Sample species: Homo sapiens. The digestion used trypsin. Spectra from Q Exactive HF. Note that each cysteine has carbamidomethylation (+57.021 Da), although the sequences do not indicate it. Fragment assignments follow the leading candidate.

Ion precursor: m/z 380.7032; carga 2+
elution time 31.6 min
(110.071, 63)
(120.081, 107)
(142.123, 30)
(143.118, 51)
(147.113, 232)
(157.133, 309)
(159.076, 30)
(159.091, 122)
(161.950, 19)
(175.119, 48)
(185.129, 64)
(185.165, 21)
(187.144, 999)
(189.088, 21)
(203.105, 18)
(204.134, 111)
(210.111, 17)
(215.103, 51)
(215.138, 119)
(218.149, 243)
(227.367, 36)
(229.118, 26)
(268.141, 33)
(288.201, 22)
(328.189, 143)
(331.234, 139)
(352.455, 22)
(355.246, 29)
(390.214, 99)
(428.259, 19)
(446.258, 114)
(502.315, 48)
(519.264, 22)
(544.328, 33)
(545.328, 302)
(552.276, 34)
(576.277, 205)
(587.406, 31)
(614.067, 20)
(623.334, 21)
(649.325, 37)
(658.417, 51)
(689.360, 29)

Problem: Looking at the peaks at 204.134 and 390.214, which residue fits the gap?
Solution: The step is 186.080; tryptophan (W) has residue mass 186.079 and matches it.

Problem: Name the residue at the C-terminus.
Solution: Lysine (K).

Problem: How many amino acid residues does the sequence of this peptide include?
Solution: 7 residues in total.

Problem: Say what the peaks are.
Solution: y1 +K = 147.11, y2 +G = 204.13, y3 +W = 390.21, y5 +GE = 576.28, y6 +L = 689.36, b2 +AL = 185.13, a2 = 157.13, immonium W = 159.09

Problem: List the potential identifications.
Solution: ALGEWGK
P(correct): 0.99
Alternative assignments: none

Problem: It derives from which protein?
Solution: Polypeptide N-acetylgalactosaminyltransferase 4 (GALNT4, Q8N4A0), residues 73 to 79.

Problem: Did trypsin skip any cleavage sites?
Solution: Missed sites: 0.

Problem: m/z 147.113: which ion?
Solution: m/z 147.113 is assigned as y1, that is, the last residue (K), charge 1+.

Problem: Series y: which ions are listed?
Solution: y1, y2, y3, y5 and y6.